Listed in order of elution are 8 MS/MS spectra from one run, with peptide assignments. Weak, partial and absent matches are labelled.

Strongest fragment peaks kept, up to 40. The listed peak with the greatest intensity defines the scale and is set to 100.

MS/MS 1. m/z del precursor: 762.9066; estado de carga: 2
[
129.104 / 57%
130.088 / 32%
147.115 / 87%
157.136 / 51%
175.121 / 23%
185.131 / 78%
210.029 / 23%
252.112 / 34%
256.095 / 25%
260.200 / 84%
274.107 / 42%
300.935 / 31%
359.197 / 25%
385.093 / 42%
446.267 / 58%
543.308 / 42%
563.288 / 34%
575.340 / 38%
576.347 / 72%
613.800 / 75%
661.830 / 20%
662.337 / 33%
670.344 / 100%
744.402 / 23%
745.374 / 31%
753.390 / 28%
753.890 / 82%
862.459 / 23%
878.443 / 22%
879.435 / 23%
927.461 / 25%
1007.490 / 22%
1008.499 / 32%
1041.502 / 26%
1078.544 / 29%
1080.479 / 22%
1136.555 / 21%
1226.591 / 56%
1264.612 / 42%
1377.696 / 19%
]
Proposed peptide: ALIGQNHQTDGELK via the M+1 peak
Probability: 99%
Elemental formula: C64H106N20O23
Calculated mass: 1522.7740 Da
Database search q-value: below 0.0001
Source protein: ATP-binding cassette domain-containing protein (KII88_09520, A0AB35G1V7)
Residues: 48-61
Protein's organism: Leuconostoc gelidum
Order not shown by the fragments: A1-L2, G4-Q5, H7-Q8, T9-D10, G11-E12
Peaks accounted for: 129.104 (y1-18), 130.088 (y1-17), 147.115 (y1), 157.136 (a2), 185.131 (b2), 252.112 (int. NH), 256.095 (int. TDG-18), 260.200 (y2), 274.107 (int. TDG), 359.197 (b7-17^2), 446.267 (y4), 613.800 (y11^2), 661.830 (y12-17^2), 662.337 (y6), 670.344 (y12^2), 753.390 (p-18^2), 753.890 (p-17^2), 862.459 (b8), 927.461 (y8), 1041.502 (y9), 1078.544 (b10), 1226.591 (y11), 1264.612 (b12), 1377.696 (b13)

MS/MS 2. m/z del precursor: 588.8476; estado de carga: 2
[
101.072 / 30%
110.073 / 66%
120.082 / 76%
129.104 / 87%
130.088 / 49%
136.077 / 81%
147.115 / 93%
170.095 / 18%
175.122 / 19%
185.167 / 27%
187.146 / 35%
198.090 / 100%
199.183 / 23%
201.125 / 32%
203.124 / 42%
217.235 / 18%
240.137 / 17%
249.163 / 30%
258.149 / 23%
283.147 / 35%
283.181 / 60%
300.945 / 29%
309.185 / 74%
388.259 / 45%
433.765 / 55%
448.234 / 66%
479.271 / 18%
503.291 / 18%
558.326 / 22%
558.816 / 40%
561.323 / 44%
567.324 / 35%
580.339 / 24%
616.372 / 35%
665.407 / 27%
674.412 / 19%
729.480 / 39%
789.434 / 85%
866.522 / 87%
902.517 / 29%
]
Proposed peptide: [Delta:H(2)C(2)]-NGIHIIDLQK
Probability: 80%
Peaks accounted for: 101.072 (imm. Q), 110.073 (imm. H), 129.104 (y1-18), 130.088 (y1-17), 147.115 (y1), 170.095 (a2), 198.090 (b2), 258.149 (y2-17), 283.181 (a3), 388.259 (y3), 433.765 (y7^2), 448.234 (b4), 479.271 (int. HIID), 503.291 (y4), 561.323 (b5), 580.339 (p-17^2), 616.372 (y5), 674.412 (b6), 789.434 (b7), 866.522 (y7), 902.517 (b8)

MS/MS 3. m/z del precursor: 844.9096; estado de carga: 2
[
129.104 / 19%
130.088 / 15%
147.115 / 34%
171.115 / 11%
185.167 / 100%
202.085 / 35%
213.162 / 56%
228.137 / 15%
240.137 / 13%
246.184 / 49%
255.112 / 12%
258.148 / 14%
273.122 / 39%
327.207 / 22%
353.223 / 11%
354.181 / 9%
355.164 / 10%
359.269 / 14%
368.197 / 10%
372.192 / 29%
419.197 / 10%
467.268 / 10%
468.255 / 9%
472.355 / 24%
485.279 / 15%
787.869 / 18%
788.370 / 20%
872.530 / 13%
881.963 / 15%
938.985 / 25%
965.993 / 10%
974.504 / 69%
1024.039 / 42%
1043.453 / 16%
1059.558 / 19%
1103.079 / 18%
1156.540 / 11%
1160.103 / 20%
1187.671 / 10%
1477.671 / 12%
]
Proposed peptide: IPTGYIQDDFEFSR via the M+1 peak
Probability: 55%
Peaks accounted for: 787.869 (y13^2), 788.370 (y13^2+i), 1043.453 (y8), 1156.540 (y9), 1477.671 (y12)

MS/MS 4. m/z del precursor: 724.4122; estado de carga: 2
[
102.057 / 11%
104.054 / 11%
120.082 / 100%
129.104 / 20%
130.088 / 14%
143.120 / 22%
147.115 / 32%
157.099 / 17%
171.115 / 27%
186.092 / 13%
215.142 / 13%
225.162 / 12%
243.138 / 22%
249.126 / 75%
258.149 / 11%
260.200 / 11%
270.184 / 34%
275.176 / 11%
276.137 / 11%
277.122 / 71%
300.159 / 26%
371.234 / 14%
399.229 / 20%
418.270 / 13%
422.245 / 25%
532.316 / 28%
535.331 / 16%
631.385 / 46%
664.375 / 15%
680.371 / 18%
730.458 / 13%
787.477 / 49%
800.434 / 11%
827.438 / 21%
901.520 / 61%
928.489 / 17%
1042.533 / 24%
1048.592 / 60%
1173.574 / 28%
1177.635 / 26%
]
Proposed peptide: VGLEFNGVVNSALK via the M+1 peak
Probability: 99%
Elemental formula: C65H107N17O20
Calculated mass: 1445.7878 Da
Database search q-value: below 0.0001
Order not shown by the fragments: V1-G2, S11-A12
Peaks accounted for: 102.057 (imm. E), 120.082 (imm. F), 129.104 (a2), 130.088 (y1-17), 143.120 (int. GL-28), 147.115 (y1), 157.099 (b2), 171.115 (int. GL), 215.142 (int. LE-28), 243.138 (int. LE), 249.126 (int. EF-28), 260.200 (y2), 270.184 (b3), 277.122 (int. EF), 300.159 (int. GLE), 371.234 (a4), 399.229 (b4), 418.270 (y4), 532.316 (y5), 631.385 (y6), 730.458 (y7), 787.477 (y8), 901.520 (y9), 1048.592 (y10), 1177.635 (y11)

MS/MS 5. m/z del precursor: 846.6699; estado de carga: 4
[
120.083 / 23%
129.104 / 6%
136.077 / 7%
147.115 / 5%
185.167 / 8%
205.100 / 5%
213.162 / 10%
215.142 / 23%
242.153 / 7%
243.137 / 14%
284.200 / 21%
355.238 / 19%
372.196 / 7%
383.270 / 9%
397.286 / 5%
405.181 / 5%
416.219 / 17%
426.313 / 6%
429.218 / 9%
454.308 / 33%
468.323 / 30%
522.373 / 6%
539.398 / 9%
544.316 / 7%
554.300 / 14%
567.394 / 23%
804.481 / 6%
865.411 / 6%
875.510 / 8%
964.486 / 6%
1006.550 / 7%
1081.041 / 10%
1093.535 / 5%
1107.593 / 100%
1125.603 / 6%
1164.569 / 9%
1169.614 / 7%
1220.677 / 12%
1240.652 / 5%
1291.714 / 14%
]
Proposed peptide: ELFGAEYANVQPHSGSQANAAAYMAFLKPGDK via the M+1 peak
Probability: 75%
Close rivals: ELFGAEYAN[Deamidated]VQPHSGSQANAAAYMAFLKPGDK, probability 10%
The 1 Da shift has two readings: isotope or deamidation.
Peaks accounted for, assuming the first: 120.083 (imm. F), 129.104 (y1-18), 136.077 (imm. Y), 147.115 (y1), 215.142 (a2), 243.137 (b2), 372.196 (b3-18), 405.181 (int. FGAE), 416.219 (y4), 429.218 (b4-18), 544.316 (y5), 875.510 (y8), 1006.550 (y9), 1081.041 (y21^2), 1169.614 (y10), 1240.652 (y11)

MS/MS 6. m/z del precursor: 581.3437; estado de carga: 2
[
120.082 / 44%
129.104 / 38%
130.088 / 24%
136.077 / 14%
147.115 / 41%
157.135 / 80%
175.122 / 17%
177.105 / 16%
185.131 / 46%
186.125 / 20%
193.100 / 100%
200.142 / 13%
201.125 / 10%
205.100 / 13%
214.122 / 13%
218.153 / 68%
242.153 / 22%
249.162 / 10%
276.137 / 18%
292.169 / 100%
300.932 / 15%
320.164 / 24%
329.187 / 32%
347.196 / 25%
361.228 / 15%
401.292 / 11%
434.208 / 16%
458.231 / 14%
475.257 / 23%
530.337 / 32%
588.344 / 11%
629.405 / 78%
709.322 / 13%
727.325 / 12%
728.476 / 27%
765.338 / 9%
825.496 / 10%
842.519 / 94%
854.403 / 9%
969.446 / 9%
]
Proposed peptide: [Carbamidomethyl]-YVNVVELLR
Probability: 65%
Peaks accounted for: 136.077 (imm. Y), 175.122 (y1), 186.125 (int. VN-28), 193.100 (a1), 214.122 (int. VN), 292.169 (a2), 320.164 (b2), 401.292 (y3), 434.208 (b3), 530.337 (y4), 629.405 (y5), 728.476 (y6), 825.496 (y7-17), 842.519 (y7)

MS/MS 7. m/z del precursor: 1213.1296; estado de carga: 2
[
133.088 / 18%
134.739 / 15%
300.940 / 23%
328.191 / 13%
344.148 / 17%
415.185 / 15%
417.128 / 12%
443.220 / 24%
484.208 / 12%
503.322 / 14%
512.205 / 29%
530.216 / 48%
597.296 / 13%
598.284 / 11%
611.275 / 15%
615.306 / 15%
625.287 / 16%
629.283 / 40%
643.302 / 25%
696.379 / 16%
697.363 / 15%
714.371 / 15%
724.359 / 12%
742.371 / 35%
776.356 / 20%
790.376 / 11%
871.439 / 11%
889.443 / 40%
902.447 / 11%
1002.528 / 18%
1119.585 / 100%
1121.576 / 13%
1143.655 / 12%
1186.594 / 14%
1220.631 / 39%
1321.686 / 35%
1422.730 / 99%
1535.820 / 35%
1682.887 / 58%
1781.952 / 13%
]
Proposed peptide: IGEDDLVFITTTPSTAMESVVAK via the M+1 peak
Probability: 90%
Elemental formula: C106H174N24O38S
Calculated mass: 2423.2142 Da
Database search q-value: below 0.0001
Order not shown by the fragments: I1-D4, P13-E18, S19-K23
Peaks accounted for: 328.191 (int. DLV), 344.148 (int. DDL), 415.185 (b4), 417.128 (int. GEDD), 443.220 (int. DDLV), 503.322 (y5), 512.205 (b5-18), 530.216 (b5), 615.306 (a6), 625.287 (b6-18), 643.302 (b6), 714.371 (a7), 724.359 (b7-18), 742.371 (b7), 871.439 (b8-18), 889.443 (b8), 1002.528 (b9), 1119.585 (y11), 1220.631 (y12), 1321.686 (y13), 1422.730 (y14), 1535.820 (y15), 1682.887 (y16), 1781.952 (y17)

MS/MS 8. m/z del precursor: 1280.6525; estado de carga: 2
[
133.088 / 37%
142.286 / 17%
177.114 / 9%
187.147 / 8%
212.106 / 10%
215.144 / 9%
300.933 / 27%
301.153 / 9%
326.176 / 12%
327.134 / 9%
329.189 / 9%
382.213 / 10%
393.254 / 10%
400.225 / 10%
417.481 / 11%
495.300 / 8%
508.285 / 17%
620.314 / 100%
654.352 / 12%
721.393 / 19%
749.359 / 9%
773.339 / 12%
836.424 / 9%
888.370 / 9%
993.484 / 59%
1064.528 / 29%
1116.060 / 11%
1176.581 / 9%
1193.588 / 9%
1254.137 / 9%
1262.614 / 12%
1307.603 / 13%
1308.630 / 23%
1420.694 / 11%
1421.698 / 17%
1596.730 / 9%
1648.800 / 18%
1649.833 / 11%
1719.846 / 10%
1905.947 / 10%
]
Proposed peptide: TINPDLWAN[Deamidated]LLDQAPFEPGSTMK via the M+1 peak
Probability: 90%
Elemental formula: C115H175N27O37S
Calculated mass: 2558.2363 Da
Order not shown by the fragments: T1-I2, P4-L6, N9-L10, D12-Q13, P15-F16, P18-K23
Peaks accounted for: 187.147 (a2), 212.106 (int. NP), 215.144 (b2), 326.176 (int. PDL), 327.134 (int. NPD), 329.189 (b3), 620.314 (y6), 654.352 (b6), 749.359 (y7), 993.484 (y9), 1064.528 (y10), 1116.060 (y20^2), 1307.603 (y12), 1420.694 (y13), 1421.698 (y13+i), 1648.800 (y15), 1719.846 (y16)

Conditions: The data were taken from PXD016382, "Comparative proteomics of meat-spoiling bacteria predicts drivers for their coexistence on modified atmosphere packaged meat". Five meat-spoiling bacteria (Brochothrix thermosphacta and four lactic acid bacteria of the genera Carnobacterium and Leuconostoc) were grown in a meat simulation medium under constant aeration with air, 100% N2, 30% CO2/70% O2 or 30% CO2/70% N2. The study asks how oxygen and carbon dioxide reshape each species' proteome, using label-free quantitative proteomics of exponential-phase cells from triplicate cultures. Sample conditions: material: bacterial cells; medium: meat simulation medium; time: exponential growth phase. Proteins were cut into peptides with trypsin. Instrument and fragmentation method: Q Exactive HF-X, HCD.